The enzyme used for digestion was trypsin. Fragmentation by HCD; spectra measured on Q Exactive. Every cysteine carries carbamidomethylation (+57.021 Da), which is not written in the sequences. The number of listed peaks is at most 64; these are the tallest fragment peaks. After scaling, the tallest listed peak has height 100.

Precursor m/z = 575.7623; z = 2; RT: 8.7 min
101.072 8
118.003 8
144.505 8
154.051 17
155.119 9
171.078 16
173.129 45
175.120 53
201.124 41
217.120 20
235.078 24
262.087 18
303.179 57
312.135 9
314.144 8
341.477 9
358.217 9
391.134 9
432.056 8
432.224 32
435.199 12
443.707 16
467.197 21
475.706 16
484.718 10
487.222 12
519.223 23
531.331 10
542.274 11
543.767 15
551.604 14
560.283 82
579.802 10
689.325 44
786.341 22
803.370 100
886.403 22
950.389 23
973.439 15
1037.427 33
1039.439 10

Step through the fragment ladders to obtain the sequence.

At charge 2+, a precursor m/z of 575.7623 gives a neutral mass of 1149.510 Da.

The y-ion series, read from the C-terminus, with a start of 19.018 (water plus a proton):
y1 175.120: +156.102 = R
y2 303.179: +128.059 = Q
y3 432.224: +129.045 = E
y4 560.283: +128.059 = Q
y5 689.325: +129.042 = E
y6 803.370: +114.045 = N
Final y -> MH+: 347.15 = a stretch that the mass alone does not identify

Result: (347.15 Da)NEQEQR, incomplete where a mass is shown.

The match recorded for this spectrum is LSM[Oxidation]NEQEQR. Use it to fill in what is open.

LSM[Oxidation] weighs 347.151, for the gap of 347.15.
Peptide mass: 1149.508 Da (calculated).

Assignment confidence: 0.99
Fragment matches:
175.120	y1
303.179	y2
432.224	y3
560.283	y4
689.325	y5
803.370	y6
475.706	y7^2+
519.223	y8^2+
201.124	b2
542.274	y4-H2O
786.341	y6-NH3
886.403	y7-CH4SO
443.707	y7-CH4SO^2+
467.197	y7-NH3^2+
973.439	y8-CH4SO
487.222	y8-CH4SO^2+
173.129	a2
543.767	prec-CH4SO^2+
235.078	int(SM[Oxidation])
262.087	int(M[Oxidation]N)
391.134	int(M[Oxidation]NE)
101.072	imm Q